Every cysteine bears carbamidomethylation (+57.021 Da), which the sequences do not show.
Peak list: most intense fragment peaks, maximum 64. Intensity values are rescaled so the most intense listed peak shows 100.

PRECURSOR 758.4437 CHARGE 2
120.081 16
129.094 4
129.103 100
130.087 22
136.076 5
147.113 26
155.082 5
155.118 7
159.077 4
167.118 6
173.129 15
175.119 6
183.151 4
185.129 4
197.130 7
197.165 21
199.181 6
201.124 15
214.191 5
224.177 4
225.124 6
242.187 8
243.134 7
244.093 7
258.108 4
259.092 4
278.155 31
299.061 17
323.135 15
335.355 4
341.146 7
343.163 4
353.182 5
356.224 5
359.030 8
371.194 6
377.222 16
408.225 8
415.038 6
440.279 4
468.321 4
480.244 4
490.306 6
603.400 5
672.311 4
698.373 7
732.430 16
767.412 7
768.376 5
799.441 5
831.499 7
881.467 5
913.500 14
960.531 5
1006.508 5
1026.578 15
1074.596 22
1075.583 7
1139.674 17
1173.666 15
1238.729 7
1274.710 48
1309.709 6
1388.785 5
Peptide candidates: {"KITVNEVELLVMK": "99%"}
Modifications: none
Intensity explained: 64%
Measured neutral mass: 1514.873 Da
What each peak is: 147.11: y1+, 278.16: y2+, 377.22: y3+, 490.31: y4+, 603.40: y5+, 732.43: y6+, 831.50: y7+, 960.53: y8+, 1074.60: y9+, 1173.67: y10+, 1274.71: y11+, 242.19: b2+, 913.50: b8+, 1026.58: b9+, 1139.67: b10+, 1238.73: b11+, 129.10: y1-H2O+, 130.09: y1-NH3+, 224.18: b2-H2O+, 214.19: a2+, 173.13: internal TV-CO, 201.12: internal TV, 225.12: internal EL-H2O, 243.13: internal EL, 244.09: internal NE, 343.16: internal VNE

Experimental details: The specimen is from Homo sapiens. Frag. method: HCD.